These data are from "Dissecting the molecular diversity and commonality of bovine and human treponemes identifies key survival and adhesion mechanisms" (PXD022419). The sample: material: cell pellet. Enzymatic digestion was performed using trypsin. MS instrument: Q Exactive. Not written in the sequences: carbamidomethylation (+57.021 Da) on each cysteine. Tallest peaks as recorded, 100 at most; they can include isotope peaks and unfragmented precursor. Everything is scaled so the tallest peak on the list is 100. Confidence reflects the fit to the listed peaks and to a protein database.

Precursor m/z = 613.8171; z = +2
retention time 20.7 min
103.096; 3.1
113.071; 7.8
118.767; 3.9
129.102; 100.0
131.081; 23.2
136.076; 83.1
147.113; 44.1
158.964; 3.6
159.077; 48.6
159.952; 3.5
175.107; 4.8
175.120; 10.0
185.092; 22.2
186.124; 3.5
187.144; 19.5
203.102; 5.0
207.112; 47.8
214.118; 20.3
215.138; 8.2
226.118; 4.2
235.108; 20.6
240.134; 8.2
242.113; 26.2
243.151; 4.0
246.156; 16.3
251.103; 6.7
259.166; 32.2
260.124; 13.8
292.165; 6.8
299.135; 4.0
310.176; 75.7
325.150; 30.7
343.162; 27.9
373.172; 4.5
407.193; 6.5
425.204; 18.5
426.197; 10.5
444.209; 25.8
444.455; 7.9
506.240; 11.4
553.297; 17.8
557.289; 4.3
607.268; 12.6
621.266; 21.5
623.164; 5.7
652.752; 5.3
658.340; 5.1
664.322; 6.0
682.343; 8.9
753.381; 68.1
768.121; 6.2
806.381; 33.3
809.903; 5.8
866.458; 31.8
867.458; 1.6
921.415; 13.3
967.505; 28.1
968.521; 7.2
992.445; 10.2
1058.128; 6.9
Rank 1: TGTTIAEKDYK, probability 0.99
Modified residues: none; Formula: C53H87N13O20; Monoisotopic mass: 1225.6190 Da; Explained intensity: 65%; Bond coverage: 9 of 10; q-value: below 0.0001; Observed mass: 1225.620 Da
Annotation:
147.113: y1 +K
310.176: y2 +Y
425.204: y3 +D
553.297: y4 +K
682.343: y5 +E
753.381: y6 +A
866.458: y7 +I
967.505: y8 +T
159.077: b2 +TG
260.124: b3 +T
129.102: y1-H2O
292.165: y2-H2O
407.193: y3-H2O
664.322: y5-H2O
242.113: b3-H2O
343.162: b4-H2O
131.081: a2
175.107: int TT-CO
185.092: int TT-H2O
187.144: int TI-CO
203.102: int TT
215.138: int TI
373.172: int EKD
444.209: int AEKD
136.076: immonium Y
867.458: y7 13C
Apparently also in the isolation window: AYADGKDMEAR, 2+, precursor 613.78. Ions: y1 175.120, b2 235.108, y2 246.156, y4 506.240, y5 621.266, y7 806.381, y8 921.415, y9 992.445